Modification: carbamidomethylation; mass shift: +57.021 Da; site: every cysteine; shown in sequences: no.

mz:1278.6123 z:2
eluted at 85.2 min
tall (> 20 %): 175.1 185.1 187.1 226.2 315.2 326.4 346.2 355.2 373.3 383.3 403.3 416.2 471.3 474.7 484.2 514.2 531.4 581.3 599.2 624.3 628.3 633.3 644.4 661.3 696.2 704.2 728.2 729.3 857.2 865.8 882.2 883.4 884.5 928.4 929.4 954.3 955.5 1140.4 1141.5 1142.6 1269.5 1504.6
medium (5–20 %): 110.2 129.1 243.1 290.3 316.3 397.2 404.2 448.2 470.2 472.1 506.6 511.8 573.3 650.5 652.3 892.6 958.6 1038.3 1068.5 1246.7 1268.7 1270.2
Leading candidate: QLGTTDEELADMIANAPGTPDQIR
Confidence: 90%
Modifications: none | Precursor error: -2.9 ppm | Explained intensity: 25% | Bond coverage: 7 of 23 | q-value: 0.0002 | Neutral mass: 2555.210 Da | Order not fixed by the main ion series: Q1-A14, P17-T19, Q22-I23
What each peak is:
y1: 175.1
y3: 416.2
y4: 531.4
y5: 628.3
y8: 883.4
y9: 954.3
y10: 1068.5
y4-NH3: 514.2
b4-NH3: 383.3
b5-NH3: 484.2
b6-NH3: 599.2
b7-NH3: 728.2
b8-NH3: 857.2
p-H2O²⁺: 1269.5

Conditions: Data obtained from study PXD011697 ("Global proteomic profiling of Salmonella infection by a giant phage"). Sample origin: Salmonella phage SPN3US. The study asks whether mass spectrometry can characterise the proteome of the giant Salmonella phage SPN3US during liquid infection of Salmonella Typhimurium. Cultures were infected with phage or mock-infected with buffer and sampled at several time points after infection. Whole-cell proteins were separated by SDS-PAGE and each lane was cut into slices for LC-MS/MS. Conditions of this sample: material: cells; medium: M9CA medium with glucose. Enzyme used for proteolysis: trypsin. For these measurements the instrument was Orbitrap Fusion Lumos. The fragment scans are low resolution (about ±0.5 m/z).